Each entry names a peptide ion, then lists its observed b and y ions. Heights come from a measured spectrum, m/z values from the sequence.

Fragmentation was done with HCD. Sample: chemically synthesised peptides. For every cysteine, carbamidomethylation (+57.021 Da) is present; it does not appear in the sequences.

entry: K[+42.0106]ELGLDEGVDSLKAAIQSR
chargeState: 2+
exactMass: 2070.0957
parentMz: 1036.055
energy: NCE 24
mass_to_charge: [1488.765, 1426.742, 1373.738, 1244.696, 1098.531, 1088.606, 973.579, 886.481, 829.939, 827.415, 773.463, 698.372, 687.373, 645.368, 583.345, 574.331, 413.239, 390.210, 300.155, 175.119]
y: [27, 9, 49, 31, 11, 23, 29, 100, 27, 10, 27, 24, 9, 38, 11, 12, 10, 29, 32, 8]
annotation: ["y14", "b13", "y13", "y12", "b10", "y10", "y9", "y17(2+)", "y16(2+)", "b7", "y7", "b6", "y13(2+)", "y6", "b5", "y5", "b3", "y3", "b2", "y1"]

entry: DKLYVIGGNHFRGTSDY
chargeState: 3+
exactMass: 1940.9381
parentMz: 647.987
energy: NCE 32
mass_to_charge: [1422.676, 1323.608, 1210.524, 1153.502, 1096.481, 982.438, 880.939, 849.915, 845.379, 823.426, 793.373, 732.429, 711.842, 698.310, 662.307, 619.345, 605.765, 577.255, 549.291, 548.744, 542.209, 520.277, 491.723, 384.140, 357.213, 310.176, 297.108, 244.129, 182.081]
y: [3, 19, 48, 11, 4, 15, 7, 55, 34, 6, 92, 4, 61, 16, 100, 11, 59, 9, 7, 3, 2, 17, 13, 2, 62, 3, 12, 72, 44]
annotation: ["y13", "y12", "y11", "y10", "y9", "y8", "b16(2+)", "y15(2+)", "y7", "b15(2+)", "y14(2+)", "b6", "y13(2+)", "y6", "y12(2+)", "b5", "y11(2+)", "y10(2+)", "b10(2+)", "y9(2+)", "y5", "b4", "y8(2+)", "y3", "b3", "b5(2+)", "y2", "b2", "y1"]

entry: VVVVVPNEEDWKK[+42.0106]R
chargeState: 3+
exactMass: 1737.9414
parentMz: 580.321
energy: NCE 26
mass_to_charge: [1243.607, 1146.554, 1032.511, 903.468, 820.444, 774.426, 770.910, 721.375, 671.841, 659.399, 622.307, 573.781, 397.281, 298.213, 199.144]
y: [12, 1, 1, 1, 3, 1, 45, 20, 39, 2, 100, 2, 5, 12, 34]
annotation: ["y9", "y8", "y7", "y6", "y13(2+)", "y5", "y12(2+)", "y11(2+)", "y10(2+)", "y4", "y9(2+)", "y8(2+)", "b4", "b3", "b2"]

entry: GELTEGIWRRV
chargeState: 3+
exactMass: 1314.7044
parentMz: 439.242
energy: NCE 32
mass_to_charge: [629.849, 565.327, 508.785, 458.262, 401.203, 393.740, 308.688, 274.187, 187.071, 118.086]
y: [1, 100, 81, 21, 3, 31, 1, 3, 24, 1]
annotation: ["y10(2+)", "y9(2+)", "y8(2+)", "y7(2+)", "b4", "y6(2+)", "y4(2+)", "y2", "b2", "y1"]

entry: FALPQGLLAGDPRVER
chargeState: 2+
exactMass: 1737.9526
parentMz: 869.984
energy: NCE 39
mass_to_charge: [1564.848, 1407.770, 1182.659, 1012.553, 899.469, 828.432, 796.449, 771.411, 760.931, 727.414, 704.389, 656.384, 655.862, 591.833, 563.322, 506.780, 403.230, 332.197, 304.162, 219.113, 175.119]
y: [1, 4, 3, 3, 2, 2, 1, 1, 3, 3, 15, 100, 1, 2, 2, 1, 5, 2, 2, 28, 21]
annotation: ["b15", "y13", "y11", "y9", "y8", "y7", "y15(2+)", "y6", "y14(2+)", "b7", "y13(2+)", "y5", "y12(2+)", "y11(2+)", "y10(2+)", "y9(2+)", "y3", "b3", "y2", "b2", "y1"]

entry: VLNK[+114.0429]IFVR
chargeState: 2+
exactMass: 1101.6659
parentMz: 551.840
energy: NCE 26
mass_to_charge: [1003.605, 928.561, 890.521, 829.493, 776.478, 682.425, 569.341, 534.340, 502.306, 445.764, 421.256, 388.742, 327.203, 274.187, 213.160, 175.119]
y: [9, 6, 100, 6, 22, 10, 10, 39, 41, 48, 34, 5, 4, 12, 30, 19]
annotation: ["y7", "b7", "y6", "b6", "y5", "b5", "b4", "y4", "y7(2+)", "y6(2+)", "y3", "y5(2+)", "b3", "y2", "b2", "y1"]

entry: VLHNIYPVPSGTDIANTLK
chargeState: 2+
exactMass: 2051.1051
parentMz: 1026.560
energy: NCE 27
mass_to_charge: [1702.901, 1588.858, 1506.795, 1475.774, 1393.711, 1312.711, 1215.658, 1116.589, 1019.537, 977.026, 936.530, 932.505, 920.484, 896.965, 837.462, 774.436, 740.409, 738.391, 659.409, 577.346, 546.325, 475.287, 464.262, 361.245, 350.219, 260.197, 147.113]
y: [12, 10, 1, 49, 2, 100, 4, 52, 2, 3, 17, 3, 33, 3, 3, 1, 69, 2, 9, 64, 6, 3, 30, 2, 26, 2, 2]
annotation: ["y16", "y15", "b14", "y14", "b13", "y13", "y12", "y11", "y10", "y18(2+)", "b8", "y9", "y17(2+)", "b17(2+)", "b7", "y7", "b6", "y14(2+)", "y6", "b5", "y5", "y4", "b4", "y3", "b3", "y2", "y1"]

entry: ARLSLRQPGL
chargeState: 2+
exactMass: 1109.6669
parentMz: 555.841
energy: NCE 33
mass_to_charge: [883.536, 770.452, 697.447, 683.420, 570.336, 541.346, 414.235, 413.256, 349.227, 286.176, 228.146, 189.123, 132.102]
y: [100, 66, 17, 14, 14, 20, 11, 46, 40, 91, 26, 14, 46]
annotation: ["y8", "y7", "b6", "y6", "y5", "b5", "y4", "b7(2+)", "b6(2+)", "y3", "b2", "y2", "y1"]

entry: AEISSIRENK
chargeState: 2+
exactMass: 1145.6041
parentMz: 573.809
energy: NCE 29
mass_to_charge: [1000.506, 886.463, 757.420, 746.416, 659.383, 546.299, 488.235, 443.735, 401.203, 390.198, 373.711, 261.156, 201.087, 147.113]
y: [9, 12, 4, 100, 16, 11, 3, 4, 6, 1, 3, 12, 4, 12]
annotation: ["b9", "b8", "b7", "y6", "y5", "y4", "b5", "b8(2+)", "b4", "y3", "y6(2+)", "y2", "b2", "y1"]

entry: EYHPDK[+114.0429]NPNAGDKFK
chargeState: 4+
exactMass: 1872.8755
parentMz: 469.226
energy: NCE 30
mass_to_charge: [876.457, 779.405, 722.863, 665.362, 642.252, 594.325, 582.285, 537.303, 495.754, 449.893, 438.732, 430.172, 422.276, 390.206, 333.184, 297.666, 294.181, 293.113, 292.824, 211.642, 147.113]
y: [5, 19, 5, 42, 7, 37, 3, 7, 9, 2, 100, 4, 11, 4, 8, 5, 14, 1, 16, 2, 11]
annotation: ["y8", "y7", "y12(2+)", "y6", "b5", "y5", "y14(3+)", "y4", "y9(2+)", "y11(3+)", "y8(2+)", "b3", "y3", "y7(2+)", "y6(2+)", "y5(2+)", "y2", "b2", "y8(3+)", "y3(2+)", "y1"]

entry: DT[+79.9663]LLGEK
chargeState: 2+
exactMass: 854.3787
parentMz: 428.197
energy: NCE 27
mass_to_charge: [559.345, 446.261, 410.132, 333.177, 297.048, 280.176, 276.155, 147.113]
y: [36, 100, 3, 65, 7, 3, 4, 21]
annotation: ["y5", "y4", "b3", "y3", "b2", "y5(2+)", "y2", "y1"]